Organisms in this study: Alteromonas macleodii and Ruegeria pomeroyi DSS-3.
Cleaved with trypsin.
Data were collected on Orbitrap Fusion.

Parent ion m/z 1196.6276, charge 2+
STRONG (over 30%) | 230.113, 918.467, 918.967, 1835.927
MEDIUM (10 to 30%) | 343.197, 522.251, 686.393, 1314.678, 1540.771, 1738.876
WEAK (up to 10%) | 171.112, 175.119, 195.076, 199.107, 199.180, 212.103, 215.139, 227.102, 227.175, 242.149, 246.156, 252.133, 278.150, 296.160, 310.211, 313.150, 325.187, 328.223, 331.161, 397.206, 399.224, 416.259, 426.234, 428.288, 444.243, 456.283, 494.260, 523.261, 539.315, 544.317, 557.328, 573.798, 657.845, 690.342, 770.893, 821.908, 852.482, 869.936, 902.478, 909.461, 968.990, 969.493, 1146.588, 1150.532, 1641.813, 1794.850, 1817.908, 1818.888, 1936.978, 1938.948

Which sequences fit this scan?
TQLITPPTPEPAPFTDAAQAVAR (almost certain)

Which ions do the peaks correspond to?
int. AV = 171.112, y1 = 175.119, int. TP = 199.107, int. LI-CO = 199.180, b2-H2O = 212.103, int. IT = 215.139, int. PE = 227.102, int. LI = 227.175, b2 = 230.113, int. QL = 242.149, y2 = 246.156, int. TPP-H2O = 278.150, int. TPP = 296.160, int. LIT-H2O = 310.211, b3-H2O = 325.187, int. LIT = 328.223, b3 = 343.197, int. TPPT = 397.206, y4 = 416.259, a4 = 428.288, b4 = 456.283, int. PPTPE = 522.251, b5-H2O = 539.315, y5 = 544.317, b5 = 557.328, y11++ = 573.798, y13++ = 657.845, y7 = 686.393, y15++ = 770.893, b8 = 852.482, y17++ = 869.936, y18-H2O++ = 909.461, y18++ = 918.467, y18++ isotope = 918.967, y19++ = 968.990, y19++ isotope = 969.493, y11 = 1146.588, y13 = 1314.678, y15 = 1540.771, y16 = 1641.813, y17 = 1738.876, y18-H2O = 1817.908, y18-NH3 = 1818.888, y18 = 1835.927, y19 = 1936.978

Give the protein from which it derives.
AMP nucleosidase (amn, Q5LM19, Ruegeria pomeroyi), residues 2 to 24.

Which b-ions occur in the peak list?
b2, b3, b4, b5 and b8.

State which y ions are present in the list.
y1, y2, y4, y5, y7, y11, y13, y15, y16, y17, y18 and y19.

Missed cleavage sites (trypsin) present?
None present.